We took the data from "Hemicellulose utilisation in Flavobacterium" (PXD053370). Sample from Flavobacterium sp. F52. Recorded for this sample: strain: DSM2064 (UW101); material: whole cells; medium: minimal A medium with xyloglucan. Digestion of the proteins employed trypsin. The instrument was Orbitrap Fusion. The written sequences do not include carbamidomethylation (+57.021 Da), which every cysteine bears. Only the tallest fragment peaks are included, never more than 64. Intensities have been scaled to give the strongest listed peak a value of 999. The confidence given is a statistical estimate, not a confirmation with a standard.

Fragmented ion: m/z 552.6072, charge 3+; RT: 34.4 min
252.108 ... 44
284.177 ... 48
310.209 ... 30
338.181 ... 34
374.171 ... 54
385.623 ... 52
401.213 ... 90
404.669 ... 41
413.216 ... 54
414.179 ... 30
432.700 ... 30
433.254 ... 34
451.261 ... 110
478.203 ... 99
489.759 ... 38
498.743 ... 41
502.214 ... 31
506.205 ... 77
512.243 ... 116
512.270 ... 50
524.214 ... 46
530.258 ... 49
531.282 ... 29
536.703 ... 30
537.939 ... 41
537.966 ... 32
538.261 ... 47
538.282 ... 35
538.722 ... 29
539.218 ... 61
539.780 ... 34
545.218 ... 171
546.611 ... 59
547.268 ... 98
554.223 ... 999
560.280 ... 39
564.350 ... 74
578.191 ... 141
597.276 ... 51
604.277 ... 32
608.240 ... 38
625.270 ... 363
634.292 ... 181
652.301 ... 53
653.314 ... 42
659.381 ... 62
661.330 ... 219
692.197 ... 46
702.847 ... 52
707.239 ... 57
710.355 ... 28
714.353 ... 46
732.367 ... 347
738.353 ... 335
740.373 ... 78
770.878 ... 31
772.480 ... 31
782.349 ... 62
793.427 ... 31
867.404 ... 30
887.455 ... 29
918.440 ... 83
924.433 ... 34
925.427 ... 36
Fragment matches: 413.216 = y3 | 560.280 = y4 | 661.330 = y5 | 732.367 = y6 | 918.440 = y7 | 702.847 = y11²⁺ | 252.108 = b2 | 478.203 = b4 | 625.270 = b5 | 738.353 = b6 | 924.433 = b7 | 714.353 = y6-H2O | 608.240 = b5-NH3 | 597.276 = a5 | 710.355 = a6 | 374.171 = internal PEF
Peptide call: NHPEFIWATFEHK
How sure: 90%
Not ruled out: nothing close
Modified residues: none | Calculated monoisotopic mass: 1654.7892 Da | Precursor mass error: +6.4 ppm | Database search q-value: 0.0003 | Measured neutral mass: 1654.800 Da